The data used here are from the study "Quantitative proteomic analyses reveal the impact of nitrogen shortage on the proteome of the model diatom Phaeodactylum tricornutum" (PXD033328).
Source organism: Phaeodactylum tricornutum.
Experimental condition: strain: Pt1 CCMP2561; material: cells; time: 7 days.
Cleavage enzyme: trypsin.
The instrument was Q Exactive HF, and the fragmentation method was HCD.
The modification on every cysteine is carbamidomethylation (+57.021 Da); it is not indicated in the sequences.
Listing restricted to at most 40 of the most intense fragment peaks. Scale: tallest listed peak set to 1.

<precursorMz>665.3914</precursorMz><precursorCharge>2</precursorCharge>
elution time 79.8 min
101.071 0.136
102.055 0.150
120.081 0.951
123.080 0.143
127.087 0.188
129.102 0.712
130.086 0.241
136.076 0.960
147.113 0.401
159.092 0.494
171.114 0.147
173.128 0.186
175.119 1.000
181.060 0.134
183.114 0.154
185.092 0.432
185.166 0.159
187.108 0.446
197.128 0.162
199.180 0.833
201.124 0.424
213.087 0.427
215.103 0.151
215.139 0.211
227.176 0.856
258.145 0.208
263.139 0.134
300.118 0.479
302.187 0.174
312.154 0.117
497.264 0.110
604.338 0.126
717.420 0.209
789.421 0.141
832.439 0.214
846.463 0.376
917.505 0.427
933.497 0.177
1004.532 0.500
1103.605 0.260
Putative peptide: LLVATDLASSLAR
Confidence: 0.99
Other contenders: none
Error: +1.4 ppm
Bond coverage: 7 of 12
Protein match: isoleucine--tRNA ligase (PHATRDRAFT_17198, B7FRF4)
Residues: 331-343
Protein's organism: Phaeodactylum tricornutum
Neutral mass: 1328.768 Da
Order not shown by the fragments: A8-A12
Fragment ions: 175.119 [y1 +R], 604.338 [y6], 717.420 [y7 +L], 832.439 [y8 +D], 933.497 [y9 +T], 1004.532 [y10 +A], 1103.605 [y11 +V], 227.176 [b2 +LL], 199.180 [a2]